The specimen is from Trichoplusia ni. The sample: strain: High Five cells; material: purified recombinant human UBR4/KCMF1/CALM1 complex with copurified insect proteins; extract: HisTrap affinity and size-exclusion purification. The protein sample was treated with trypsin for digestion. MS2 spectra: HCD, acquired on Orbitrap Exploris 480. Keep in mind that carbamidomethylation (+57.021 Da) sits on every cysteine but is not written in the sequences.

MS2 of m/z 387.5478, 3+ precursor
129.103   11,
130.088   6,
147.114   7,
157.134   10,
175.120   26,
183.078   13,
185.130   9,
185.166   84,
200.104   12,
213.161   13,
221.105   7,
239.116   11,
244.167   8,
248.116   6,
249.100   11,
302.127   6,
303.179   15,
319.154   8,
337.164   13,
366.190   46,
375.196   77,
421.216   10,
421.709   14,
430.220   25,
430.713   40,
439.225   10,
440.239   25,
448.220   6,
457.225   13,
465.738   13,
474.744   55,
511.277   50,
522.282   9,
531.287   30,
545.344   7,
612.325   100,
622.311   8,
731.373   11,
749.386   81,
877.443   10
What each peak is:
m/z 175.120: y1 +R
m/z 303.179: y2 +Q
m/z 440.239: y3 +H
m/z 511.277: y4 +A
m/z 612.325: y5 +T
m/z 749.386: y6 +H
m/z 375.196: y6²⁺
m/z 877.443: y7 +Q
m/z 439.225: y7²⁺
m/z 474.744: y8²⁺ +A
m/z 531.287: y9²⁺ +L
m/z 213.161: b2 +VL
m/z 731.373: y6-H2O
m/z 366.190: y6-H2O²⁺
m/z 430.220: y7-H2O²⁺
m/z 430.713: y7-NH3²⁺
m/z 465.738: y8-H2O²⁺
m/z 522.282: y9-H2O²⁺
m/z 185.166: a2
m/z 157.134: internal-LA-CO
m/z 185.130: internal-LA
m/z 200.104: internal-AQ
m/z 221.105: internal-HT-H2O
m/z 239.116: internal-HT
m/z 337.164: internal-AQH
Top candidate: VLAQHTAHQR
Conf.: near certain
Lower-ranked matches: n/a
Formula: C49H81N19O14
Theoretical neutral mass: 1159.6210 Da
Mass error: +0.5 ppm
Explained intensity: 85%
Cleavages seen: 9 of 9
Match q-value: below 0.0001
Protein's organism: Trichoplusia ni
Order not fixed by the main ion series: none